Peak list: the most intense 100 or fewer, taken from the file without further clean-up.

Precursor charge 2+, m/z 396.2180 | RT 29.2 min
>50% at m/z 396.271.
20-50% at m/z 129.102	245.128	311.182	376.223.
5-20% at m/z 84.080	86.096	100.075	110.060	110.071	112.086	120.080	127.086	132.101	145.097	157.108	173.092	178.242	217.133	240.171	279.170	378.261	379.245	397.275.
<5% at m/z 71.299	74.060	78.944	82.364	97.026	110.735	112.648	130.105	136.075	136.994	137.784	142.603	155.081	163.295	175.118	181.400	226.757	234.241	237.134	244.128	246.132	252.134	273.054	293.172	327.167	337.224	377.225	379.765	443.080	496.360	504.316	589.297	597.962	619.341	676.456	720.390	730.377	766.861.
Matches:
1. ATDKPFL, high
Mods: none | Elemental formula: C37H58N8O11 | Calculated monoisotopic mass: 790.4225 Da | Intensity explained: 27% | Cleavages seen: 6 of 6 | From protein: Elongation factor Tu (tuf, A0A2G9IHV0) | Order not shown by the fragments: none
Annotated peaks:
  74.06 T immonium
  84.08 K-NH3 immonium
  86.10 L/I immonium
  120.08 F immonium
  132.10 y1
  145.10 a2
  155.08 b2-H2O
  173.09 b2
  279.17 y2
  376.22 y3
  377.23 y3 isotope
  504.32 y4
  619.34 y5
  720.39 y6

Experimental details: Taxonomy: Prevotella intermedia ATCC 25611 = DSM 20706. Experimental condition: strain: ATCC 25611; medium: brain-heart infusion and tryptic soy broth with hemin, vitamin K and cysteine; time: 24 h growth. Digestion was done with trypsin. Instrument for these spectra: Orbitrap Fusion Lumos.